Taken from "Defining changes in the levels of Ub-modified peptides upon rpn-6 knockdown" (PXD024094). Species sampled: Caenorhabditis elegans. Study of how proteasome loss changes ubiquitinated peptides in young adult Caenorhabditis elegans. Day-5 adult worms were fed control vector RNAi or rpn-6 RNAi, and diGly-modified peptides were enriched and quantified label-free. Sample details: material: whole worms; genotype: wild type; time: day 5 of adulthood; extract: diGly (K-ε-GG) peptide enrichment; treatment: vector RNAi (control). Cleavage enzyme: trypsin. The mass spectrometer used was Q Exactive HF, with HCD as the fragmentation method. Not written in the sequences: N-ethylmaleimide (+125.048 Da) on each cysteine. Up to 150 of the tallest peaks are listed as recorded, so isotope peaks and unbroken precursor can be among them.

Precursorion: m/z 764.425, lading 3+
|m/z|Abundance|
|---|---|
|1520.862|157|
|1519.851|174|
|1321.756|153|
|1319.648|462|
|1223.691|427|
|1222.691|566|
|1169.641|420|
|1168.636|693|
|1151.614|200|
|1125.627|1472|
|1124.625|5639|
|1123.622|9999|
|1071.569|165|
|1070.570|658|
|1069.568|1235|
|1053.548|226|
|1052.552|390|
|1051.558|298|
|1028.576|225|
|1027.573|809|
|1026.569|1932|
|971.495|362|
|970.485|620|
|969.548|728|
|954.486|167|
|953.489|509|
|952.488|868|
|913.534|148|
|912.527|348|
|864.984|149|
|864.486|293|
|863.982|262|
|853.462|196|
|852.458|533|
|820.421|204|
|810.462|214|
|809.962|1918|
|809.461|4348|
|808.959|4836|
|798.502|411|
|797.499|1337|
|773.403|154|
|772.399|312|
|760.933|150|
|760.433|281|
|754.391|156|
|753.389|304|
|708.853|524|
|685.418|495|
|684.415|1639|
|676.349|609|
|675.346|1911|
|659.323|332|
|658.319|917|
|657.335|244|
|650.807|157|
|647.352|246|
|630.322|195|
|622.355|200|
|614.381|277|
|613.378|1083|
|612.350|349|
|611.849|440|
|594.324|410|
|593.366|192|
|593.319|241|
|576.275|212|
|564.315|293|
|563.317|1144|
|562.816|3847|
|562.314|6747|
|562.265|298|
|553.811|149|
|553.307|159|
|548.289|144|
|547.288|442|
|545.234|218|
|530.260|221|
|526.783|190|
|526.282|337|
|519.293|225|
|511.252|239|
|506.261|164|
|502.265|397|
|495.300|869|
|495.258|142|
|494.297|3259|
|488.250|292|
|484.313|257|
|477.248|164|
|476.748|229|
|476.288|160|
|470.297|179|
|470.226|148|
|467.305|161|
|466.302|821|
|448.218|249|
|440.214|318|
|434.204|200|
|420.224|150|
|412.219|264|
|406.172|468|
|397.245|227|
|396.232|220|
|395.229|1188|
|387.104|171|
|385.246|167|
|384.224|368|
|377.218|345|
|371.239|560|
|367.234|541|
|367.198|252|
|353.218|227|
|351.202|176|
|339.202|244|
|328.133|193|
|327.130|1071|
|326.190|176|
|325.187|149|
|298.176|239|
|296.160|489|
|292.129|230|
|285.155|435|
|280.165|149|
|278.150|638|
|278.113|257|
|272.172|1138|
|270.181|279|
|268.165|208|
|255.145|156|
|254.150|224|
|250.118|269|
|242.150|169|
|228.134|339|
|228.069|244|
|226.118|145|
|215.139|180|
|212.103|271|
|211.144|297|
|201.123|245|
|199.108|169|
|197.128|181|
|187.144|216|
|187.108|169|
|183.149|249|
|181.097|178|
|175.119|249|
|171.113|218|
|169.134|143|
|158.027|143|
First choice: VGINYQPPTVVPGGDLAK(+114.04)VPR
Conf.: secure
Modifications: a diglycine remnant of ubiquitin on K18
Cleavages seen: 17 of 20
Ion assignments: 169.134 -> internal-VP-CO; 171.113 -> internal-GI; 175.119 -> y1; 181.097 -> internal-PT-H2O; 197.128 -> internal-VP; 199.108 -> internal-PT; 201.123 -> internal-TV; 212.103 -> internal-PGG; 226.118 -> internal-QP; 228.134 -> internal-IN; 250.118 -> internal-NY-CO; 254.150 -> internal-VPG; 255.145 -> y2-NH3; 270.181 -> b3; 272.172 -> y2; 278.113 -> internal-NY; 278.150 -> internal-PPT-H2O; 280.165 -> internal-PTV-H2O; 285.155 -> internal-GIN; 292.129 -> internal-YQ; 296.160 -> internal-PPT; 298.176 -> internal-PTV; 327.130 -> internal-PGGD; 328.133 -> internal-PGGD isotope; 353.218 -> internal-VVPG; 367.198 -> b4-NH3; 371.239 -> y3; 384.224 -> b4; 395.229 -> internal-PPTV; 396.232 -> internal-PPTV isotope; 397.245 -> internal-PTVV; 406.172 -> internal-NYQ; 440.214 -> internal-PGGDL; 448.218 -> internal-GINY; 494.297 -> internal-PPTVV; 495.300 -> internal-PPTVV isotope; 511.252 -> internal-PGGDLA; 519.293 -> a5; 530.260 -> b5-NH3; 547.288 -> b5; 548.289 -> b5 isotope; 553.307 -> y10-H2O++; 553.811 -> y10-H2O++ isotope; 562.314 -> y10++; 562.816 -> y10++ isotope; 563.317 -> y10++ 2nd isotope; 611.849 -> y11++; 612.350 -> y11++ isotope; 613.378 -> y4; 614.381 -> y4 isotope; 647.352 -> a6; 657.335 -> b6-H2O; 658.319 -> b6-NH3; 659.323 -> b6-NH3 isotope; 675.346 -> b6; 676.349 -> b6 isotope; 684.415 -> y5; 685.418 -> y5 isotope; 760.433 -> y14++; 760.933 -> y14++ isotope; 772.399 -> b7; 773.403 -> b7 isotope; 797.499 -> y6; 798.502 -> y6 isotope; 808.959 -> y15++; 809.461 -> y15++ isotope; 809.962 -> y15++ 2nd isotope; 810.462 -> y15++ 3rd isotope; 863.982 -> y16-H2O++; 864.486 -> y16-H2O++ isotope; 864.984 -> y16-H2O++ 2nd isotope; 912.527 -> y7; 913.534 -> y7 isotope; 952.488 -> b9-H2O; 953.489 -> b9-H2O isotope; 954.486 -> b9-H2O 2nd isotope; 969.548 -> y8; 1026.569 -> y9; 1027.573 -> y9 isotope; 1028.576 -> y9 2nd isotope; 1051.558 -> b10-H2O; 1069.568 -> b10; 1070.570 -> b10 isotope; 1071.569 -> b10 2nd isotope; 1123.622 -> y10; 1124.625 -> y10 isotope; 1125.627 -> y10 2nd isotope; 1151.614 -> b11-NH3; 1168.636 -> b11; 1169.641 -> b11 isotope; 1222.691 -> y11; 1223.691 -> y11 isotope; 1321.756 -> y12; 1519.851 -> y14; 1520.862 -> y14 isotope